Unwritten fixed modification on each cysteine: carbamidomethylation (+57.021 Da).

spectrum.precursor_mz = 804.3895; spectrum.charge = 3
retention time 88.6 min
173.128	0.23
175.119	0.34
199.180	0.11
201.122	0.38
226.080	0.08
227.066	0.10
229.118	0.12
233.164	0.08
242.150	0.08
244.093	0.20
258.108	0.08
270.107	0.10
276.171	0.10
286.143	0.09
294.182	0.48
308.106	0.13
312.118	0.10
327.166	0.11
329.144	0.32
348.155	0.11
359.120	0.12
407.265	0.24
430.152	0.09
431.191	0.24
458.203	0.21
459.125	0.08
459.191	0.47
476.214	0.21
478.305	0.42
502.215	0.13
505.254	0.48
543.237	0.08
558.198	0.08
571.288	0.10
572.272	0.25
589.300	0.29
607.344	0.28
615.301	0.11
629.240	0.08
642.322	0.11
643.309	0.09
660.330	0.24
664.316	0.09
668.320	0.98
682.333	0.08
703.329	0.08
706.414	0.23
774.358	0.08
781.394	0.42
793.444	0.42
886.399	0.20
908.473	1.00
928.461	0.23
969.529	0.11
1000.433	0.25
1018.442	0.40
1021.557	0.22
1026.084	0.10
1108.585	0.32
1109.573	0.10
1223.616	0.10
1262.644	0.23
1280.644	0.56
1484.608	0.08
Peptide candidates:
* QEAFLANEDLGDSLDSVEALFK 0.99
Mods: none; Molecular formula: C106H163N25O39; Precursor error: -3.0 ppm; Share of listed intensity explained: 65%; Bonds covered: 17 of 21; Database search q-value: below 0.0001; Measured neutral mass: 2410.147 Da
Interpreted peaks:
internal SL-CO: 173.128
internal SL: 201.122
internal NE-H2O: 226.080
internal DL: 229.118
internal NE: 244.093
b2: 258.108
y2-H2O: 276.171
y2: 294.182
b3-NH3: 312.118
b3: 329.144
internal EAF: 348.155
internal NED: 359.120
y3: 407.265
b4-H2O: 458.203
b4-NH3: 459.191
b4: 476.214
y4: 478.305
b5-H2O: 571.288
b5-NH3: 572.272
b5: 589.300
y5: 607.344
b6-H2O: 642.322
b6-NH3: 643.309
b6: 660.330
y6: 706.414
y7: 793.444
b8-NH3: 886.399
y8: 908.473
b9-H2O: 1000.433
b9: 1018.442
y9: 1021.557
y10: 1108.585
y11: 1223.616
y12-H2O: 1262.644
y12: 1280.644

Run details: The sample was sourced from Dreissena polymorpha. Digest: trypsin. For these measurements the instrument was Q Exactive.